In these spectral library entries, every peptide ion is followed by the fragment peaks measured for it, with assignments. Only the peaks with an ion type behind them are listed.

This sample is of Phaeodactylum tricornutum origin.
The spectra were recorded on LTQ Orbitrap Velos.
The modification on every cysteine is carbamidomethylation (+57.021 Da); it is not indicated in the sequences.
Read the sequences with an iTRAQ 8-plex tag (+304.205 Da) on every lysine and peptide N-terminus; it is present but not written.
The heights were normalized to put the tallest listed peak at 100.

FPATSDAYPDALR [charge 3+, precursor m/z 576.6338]
923.477 14 b6, 920.457 12 y8
805.415 18 y7, 734.383 22 y6
571.319 83 y5, 474.266 12 y4
452.278 100 b1, 424.287 14 a1
359.239 24 y3, 305.207 16 whole tag
286.162 16 y5 2+, 175.118 60 y1
158.092 13 y1-NH3, 136.075 77 imm Y
Estimated confidence: near certain

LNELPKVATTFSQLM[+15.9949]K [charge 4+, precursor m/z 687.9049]
1019.590 54 b13 2+, 1010.584 29 b13-H2O 2+
955.560 29 b12 2+, 946.557 37 b12-H2O 2+
926.524 15 y5, 912.045 26 b11 2+
903.041 25 b11-H2O 2+, 862.524 11 y5-CH4SO
838.510 31 b10 2+, 829.505 43 b10-H2O 2+
787.986 33 b9 2+, 778.982 13 b9-H2O 2+
774.463 50 b4, 737.463 57 b8 2+
711.435 55 y3, 701.944 42 b7 2+
700.462 13 internal PKVA, 672.158 13 p-CH4SO 4+ M+1
671.905 11 p-CH4SO 4+, 661.378 100 b3
652.411 65 b6 2+, 647.437 20 y3-CH4SO
629.426 21 internal PKV, 598.350 89 y2
534.352 49 y2-CH4SO, 532.335 18 b2
530.359 8 internal PK, 451.314 93 y1
418.292 31 b1, 356.220 23 y3 2+
305.215 14 whole tag, 299.679 24 y2 2+
267.680 17 y2-CH4SO 2+, 244.091 8 internal NE
216.098 12 internal SQ, 101.071 10 imm Q
Estimated confidence: near certain

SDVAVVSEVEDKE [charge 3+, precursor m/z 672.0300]
1238.638 10 y8, 1139.569 37 y7
1091.584 31 b8, 1073.577 7 b8-H2O
1052.537 15 y6, 962.531 8 b7
944.531 17 b7-H2O, 923.495 36 y5
875.515 35 b6, 824.426 66 y4
806.416 6 y4-H2O, 776.442 100 b5
695.386 41 y3, 677.373 83 b4
606.336 16 b3, 580.357 23 y2
507.267 12 b2, 339.190 22 y3-H2O 2+
316.149 6 internal VSE, 298.139 6 internal VSE-H2O
229.118 6 internal EV, 217.081 10 internal SE
102.055 8 imm E
Estimated confidence: near certain

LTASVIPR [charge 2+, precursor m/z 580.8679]
889.563 23 b6, 743.442 100 y7
677.411 20 b4, 659.399 8 b4-H2O
642.394 26 y6, 571.358 16 y5
562.383 9 a3, 418.295 49 b1
390.300 8 a1, 272.172 27 y2
255.145 45 y2-NH3, 175.119 23 y1
Estimated confidence: near certain

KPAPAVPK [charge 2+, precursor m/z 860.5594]
983.625 7 y7, 905.589 8 b3
815.514 11 y5, 737.504 61 b1
709.507 7 a1, 548.366 100 y2
451.314 18 y1, 436.248 6 internal PAPAV
337.184 18 internal PAPA, 305.208 33 whole tag
268.165 15 internal PAV
Estimated confidence: near certain

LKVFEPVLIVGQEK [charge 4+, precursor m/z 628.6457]
1225.768 5 b5, 977.592 3 y6
864.507 14 y5, 824.535 17 b9 2+
767.992 82 b8 2+, 765.439 40 y4
748.412 6 y4-NH3, 711.450 100 b7 2+
708.417 5 y3, 691.388 5 y3-NH3
661.916 22 b6 2+, 613.389 56 b5 2+
580.357 18 y2, 562.348 3 y2-H2O
548.868 10 b4 2+, 475.332 11 b3 2+
451.315 23 y1, 425.799 6 b2 2+
418.295 2 b1, 354.713 2 y3 2+
345.707 5 y3-H2O 2+, 310.213 3 internal PVL
285.156 2 internal VGQ, 197.129 5 internal PV
186.087 5 internal GQ, 169.134 3 internal PV-CO
Estimated confidence: near certain